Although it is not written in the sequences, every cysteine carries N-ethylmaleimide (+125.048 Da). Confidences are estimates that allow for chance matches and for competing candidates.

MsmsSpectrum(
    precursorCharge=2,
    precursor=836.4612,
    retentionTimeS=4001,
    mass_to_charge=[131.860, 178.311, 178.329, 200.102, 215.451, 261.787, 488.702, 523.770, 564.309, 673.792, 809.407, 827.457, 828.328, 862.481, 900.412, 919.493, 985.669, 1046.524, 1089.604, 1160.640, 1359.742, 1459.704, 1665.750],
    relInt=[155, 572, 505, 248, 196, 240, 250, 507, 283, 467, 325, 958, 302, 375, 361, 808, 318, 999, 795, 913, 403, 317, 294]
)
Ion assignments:
y8: 862.481
y9: 919.493
y11: 1089.604
y12: 1160.640
y14: 1359.742
b2: 200.102
parent-H2O²⁺: 827.457
Shortlist:
* QALAQAGLGGLSVARPY, 0.90
Calculated monoisotopic mass: 1670.9104 Da
Explained intensity: 42%
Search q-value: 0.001
Observed mass: 1670.908 Da
Specificity: one end was not made by the enzyme
Order taken from the database: Q1-A2, A4-Q5, G7-L8, G10-Y17

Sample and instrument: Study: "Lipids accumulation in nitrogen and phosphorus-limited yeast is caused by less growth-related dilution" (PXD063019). Organisms in this study: Yarrowia lipolytica and Rhodotorula toruloides. Conditions of this sample: strain: IFO0880; material: cells; method: label-free data-dependent acquisition, Orbitrap Fusion Lumos. The proteins were cleaved with trypsin. Ions fragmented via HCD.